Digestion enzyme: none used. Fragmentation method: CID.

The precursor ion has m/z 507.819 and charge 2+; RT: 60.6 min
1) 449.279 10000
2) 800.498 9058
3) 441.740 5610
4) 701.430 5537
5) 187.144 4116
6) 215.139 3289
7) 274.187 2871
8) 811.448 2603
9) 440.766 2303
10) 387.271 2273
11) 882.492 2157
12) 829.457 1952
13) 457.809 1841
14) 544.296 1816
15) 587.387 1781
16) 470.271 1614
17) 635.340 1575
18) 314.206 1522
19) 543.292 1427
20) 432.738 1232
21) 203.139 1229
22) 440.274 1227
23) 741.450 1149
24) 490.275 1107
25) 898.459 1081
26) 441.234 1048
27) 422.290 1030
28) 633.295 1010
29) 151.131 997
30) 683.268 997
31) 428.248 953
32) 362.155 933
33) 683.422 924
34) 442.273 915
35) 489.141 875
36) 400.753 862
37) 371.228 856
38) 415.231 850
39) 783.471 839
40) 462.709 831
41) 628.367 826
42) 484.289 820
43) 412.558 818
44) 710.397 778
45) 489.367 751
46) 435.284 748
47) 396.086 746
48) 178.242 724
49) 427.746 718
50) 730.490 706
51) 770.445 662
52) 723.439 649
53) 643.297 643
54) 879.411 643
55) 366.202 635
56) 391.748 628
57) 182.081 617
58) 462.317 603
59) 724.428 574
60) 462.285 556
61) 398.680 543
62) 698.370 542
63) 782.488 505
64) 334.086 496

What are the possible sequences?
TLVNSLIRV
Match confidence: 99%

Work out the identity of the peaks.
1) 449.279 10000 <b8(2+)>
2) 800.498 9058 <y7>
3) 441.740 5610 <?>
4) 701.430 5537 <y6>
5) 187.144 4116 <a2>
6) 215.139 3289 <b2>
7) 274.187 2871 <y2>
8) 811.448 2603 <?>
9) 440.766 2303 <b8-NH3(2+)>
10) 387.271 2273 <y3>
11) 882.492 2157 <?>
12) 829.457 1952 <?>
13) 457.809 1841 <?>
14) 544.296 1816 <?>
15) 587.387 1781 <y5>
16) 470.271 1614 <?>
17) 635.340 1575 <?>
18) 314.206 1522 <b3>
19) 543.292 1427 <?>
20) 432.738 1232 <?>
21) 203.139 1229 <?>
22) 440.274 1227 <b8-H2O(2+)>
23) 741.450 1149 <b7>
24) 490.275 1107 <?>
25) 898.459 1081 <?>
26) 441.234 1048 <?>
27) 422.290 1030 <?>
28) 633.295 1010 <?>
29) 151.131 997 <?>
30) 683.268 997 <?>
31) 428.248 953 <b4>
32) 362.155 933 <?>
33) 683.422 924 <y6-H2O>
34) 442.273 915 <?>
35) 489.141 875 <?>
36) 400.753 862 <y7(2+)>
37) 371.228 856 <?>
38) 415.231 850 <?>
39) 783.471 839 <y7-NH3>
40) 462.709 831 <?>
41) 628.367 826 <b6>
42) 484.289 820 <?>
43) 412.558 818 <?>
44) 710.397 778 <?>
45) 489.367 751 <?>
46) 435.284 748 <?>
47) 396.086 746 <?>
48) 178.242 724 <?>
49) 427.746 718 <?>
50) 730.490 706 <?>
51) 770.445 662 <?>
52) 723.439 649 <b7-H2O>
53) 643.297 643 <?>
54) 879.411 643 <?>
55) 366.202 635 <?>
56) 391.748 628 <y7-H2O(2+)>
57) 182.081 617 <?>
58) 462.317 603 <?>
59) 724.428 574 <b7-NH3>
60) 462.285 556 <?>
61) 398.680 543 <?>
62) 698.370 542 <?>
63) 782.488 505 <y7-H2O>
64) 334.086 496 <?>